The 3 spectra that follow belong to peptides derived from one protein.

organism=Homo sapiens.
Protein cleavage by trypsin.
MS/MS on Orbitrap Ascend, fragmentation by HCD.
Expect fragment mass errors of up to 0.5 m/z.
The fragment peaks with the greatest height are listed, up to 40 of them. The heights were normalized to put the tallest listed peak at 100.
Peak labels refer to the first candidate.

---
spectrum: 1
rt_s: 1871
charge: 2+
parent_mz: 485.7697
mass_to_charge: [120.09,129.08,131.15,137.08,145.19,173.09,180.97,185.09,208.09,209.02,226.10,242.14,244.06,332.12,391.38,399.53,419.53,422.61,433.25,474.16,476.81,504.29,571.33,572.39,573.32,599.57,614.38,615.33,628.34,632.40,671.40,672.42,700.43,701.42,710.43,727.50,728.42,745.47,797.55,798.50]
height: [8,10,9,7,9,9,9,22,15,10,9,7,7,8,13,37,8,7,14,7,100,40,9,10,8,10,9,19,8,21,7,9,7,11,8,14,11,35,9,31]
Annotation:
ion	m/z
imm(F)	120.09
y1	185.09
b2-H2O	208.09
b2	226.10
y2	332.12
y3	433.25
parent-H2O^2	476.81
y4	504.29
y5-H2O	614.38
y5-NH3	615.33
y5	632.40
y6-H2O	727.50
y6	745.47
Putative peptide: QPLQATFR(+10.01) - very high

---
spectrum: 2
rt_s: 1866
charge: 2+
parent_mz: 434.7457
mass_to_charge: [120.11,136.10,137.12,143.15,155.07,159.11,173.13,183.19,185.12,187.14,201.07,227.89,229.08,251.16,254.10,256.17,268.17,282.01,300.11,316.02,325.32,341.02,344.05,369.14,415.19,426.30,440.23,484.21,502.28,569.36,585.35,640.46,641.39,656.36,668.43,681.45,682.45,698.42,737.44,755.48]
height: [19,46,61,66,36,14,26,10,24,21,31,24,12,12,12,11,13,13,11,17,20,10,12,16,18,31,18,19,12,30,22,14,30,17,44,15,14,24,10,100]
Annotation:
ion	m/z
y1-H2O	137.12
y1	155.07
a2	173.13
b2-H2O	183.19
b2	201.07
y2	254.10
b3	300.11
y3	325.32
y4	440.23
y5	569.36
y6	668.43
y7-H2O	737.44
y7	755.48
Putative peptide: LSVEDAVK(+8.01) - very high

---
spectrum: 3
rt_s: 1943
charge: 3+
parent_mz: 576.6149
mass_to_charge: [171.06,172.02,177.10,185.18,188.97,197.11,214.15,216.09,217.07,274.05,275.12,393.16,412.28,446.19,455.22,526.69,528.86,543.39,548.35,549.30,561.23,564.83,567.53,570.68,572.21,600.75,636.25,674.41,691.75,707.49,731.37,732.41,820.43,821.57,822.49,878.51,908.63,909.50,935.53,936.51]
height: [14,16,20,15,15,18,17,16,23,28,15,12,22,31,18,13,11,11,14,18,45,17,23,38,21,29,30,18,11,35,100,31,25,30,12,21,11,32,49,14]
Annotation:
ion	m/z
y1	185.18
a2	214.15
y4	412.28
y9^2	455.22
y10^2	528.86
y5	549.30
parent-H2O^3	570.68
y11^2	572.21
y12^2	600.75
y13^2	636.25
y7	707.49
y9	909.50
Putative peptide: QLSQAGSFSDGTHGGLR(+10.01) - very high

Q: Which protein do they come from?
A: Epiplakin (EPPK1, P58107).